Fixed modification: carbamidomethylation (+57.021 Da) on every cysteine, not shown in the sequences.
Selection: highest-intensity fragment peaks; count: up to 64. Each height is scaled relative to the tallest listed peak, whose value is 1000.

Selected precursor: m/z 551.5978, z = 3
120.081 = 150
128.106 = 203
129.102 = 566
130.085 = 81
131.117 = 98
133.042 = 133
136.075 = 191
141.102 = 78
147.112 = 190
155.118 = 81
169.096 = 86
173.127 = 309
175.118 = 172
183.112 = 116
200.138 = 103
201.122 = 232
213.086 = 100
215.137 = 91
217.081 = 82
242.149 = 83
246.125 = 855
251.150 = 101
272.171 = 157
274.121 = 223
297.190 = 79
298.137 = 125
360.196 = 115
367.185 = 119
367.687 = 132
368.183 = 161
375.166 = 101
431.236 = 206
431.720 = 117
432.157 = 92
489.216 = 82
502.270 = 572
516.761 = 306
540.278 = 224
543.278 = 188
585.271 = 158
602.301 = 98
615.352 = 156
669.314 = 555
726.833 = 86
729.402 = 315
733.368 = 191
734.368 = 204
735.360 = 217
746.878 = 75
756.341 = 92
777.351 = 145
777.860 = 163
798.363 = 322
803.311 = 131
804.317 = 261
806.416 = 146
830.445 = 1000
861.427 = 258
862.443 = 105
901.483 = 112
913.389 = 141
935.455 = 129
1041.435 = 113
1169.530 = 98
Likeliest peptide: VTDPAKQDPDYFEK (prob. 99%)
Modifications: none | Calculated mass: 1651.7730 Da | Precursor mass error: -0.8 ppm | Bond coverage: 8 of 13 | Protein match: Small ribosomal subunit protein uS15m (mrps-15, Q9NAP9) | Order not shown by the fragments: P4-A5, P9-E13
Peak assignments: y1 at 147.112; y6 at 798.363; y7 at 913.389; y8 at 1041.435; y9 at 1169.530; y9²⁺ at 585.271; y11²⁺ at 669.314; y12²⁺ at 726.833; y13²⁺ at 777.351; b2 at 201.122; y1-H2O at 129.102; y1-NH3 at 130.085; b2-H2O at 183.112; b3-H2O at 298.137; b9-NH3 at 935.455; a2 at 173.127; int PAK at 297.190; imm. F at 120.081; imm. Y at 136.075; y13²⁺ M+1 at 777.860

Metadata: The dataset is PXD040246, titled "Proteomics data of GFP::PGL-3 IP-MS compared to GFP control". The sample under study is from Caenorhabditis elegans. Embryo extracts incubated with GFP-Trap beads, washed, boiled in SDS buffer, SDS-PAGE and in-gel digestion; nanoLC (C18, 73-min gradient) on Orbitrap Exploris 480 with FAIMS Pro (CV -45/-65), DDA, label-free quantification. The sample: material: embryos; treatment: heat stress (26 °C); extract: GFP-Trap immunoprecipitation. Digestion enzyme: trypsin. Mass spectrometer Orbitrap Exploris 480, fragmentation HCD.